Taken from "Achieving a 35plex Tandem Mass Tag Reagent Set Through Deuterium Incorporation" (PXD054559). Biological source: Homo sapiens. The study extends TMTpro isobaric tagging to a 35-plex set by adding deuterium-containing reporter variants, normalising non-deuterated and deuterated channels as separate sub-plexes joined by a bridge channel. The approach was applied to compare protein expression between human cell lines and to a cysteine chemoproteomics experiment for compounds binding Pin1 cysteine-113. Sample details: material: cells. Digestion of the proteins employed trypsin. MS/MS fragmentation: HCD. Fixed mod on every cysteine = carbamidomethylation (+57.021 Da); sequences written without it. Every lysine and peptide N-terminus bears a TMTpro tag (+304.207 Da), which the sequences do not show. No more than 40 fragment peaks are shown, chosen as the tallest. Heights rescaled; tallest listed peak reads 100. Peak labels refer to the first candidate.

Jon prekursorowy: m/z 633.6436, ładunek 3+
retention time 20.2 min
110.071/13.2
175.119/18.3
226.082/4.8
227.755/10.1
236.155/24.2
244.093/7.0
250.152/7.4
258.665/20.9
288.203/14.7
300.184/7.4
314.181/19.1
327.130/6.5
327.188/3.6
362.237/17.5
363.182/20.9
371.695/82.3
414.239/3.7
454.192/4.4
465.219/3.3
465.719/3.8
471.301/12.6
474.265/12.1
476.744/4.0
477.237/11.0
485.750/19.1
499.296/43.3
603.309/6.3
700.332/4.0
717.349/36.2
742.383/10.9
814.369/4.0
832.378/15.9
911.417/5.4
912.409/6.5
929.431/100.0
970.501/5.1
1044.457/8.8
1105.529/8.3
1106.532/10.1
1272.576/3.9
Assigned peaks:
- 175.119: y1
- 288.203: y2
- 474.265: y4
- 603.309: y5
- 717.349: y6
- 832.378: y7
- 929.431: y8
- 465.219: y8++
- 1044.457: y9
- 1272.576: y11
- 362.237: b1
- 499.296: b2
- 250.152: b2++
- 314.181: b3++
- 742.383: b4
- 371.695: b4++
- 970.501: b6
- 485.750: b6++
- 700.332: y6-NH3
- 814.369: y7-H2O
- 911.417: y8-H2O
- 912.409: y8-NH3
- 363.182: b4-NH3++
- 476.744: b6-H2O++
- 477.237: b6-NH3++
- 471.301: a2
- 244.093: internal-QD
- 327.130: internal-PDN
- 110.071: imm H
- 465.719: y8++ isotope
Leading candidate: GHQDLDPDNEGELR (prob. 99%)
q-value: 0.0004 | From protein: Zinc transporter ZIP10 (SLC39A10, Q9ULF5) | Position in protein: 293-306 | Protein's organism: Homo sapiens | Observed mass: 1897.909 Da | Residues the ladder does not order: G11-E12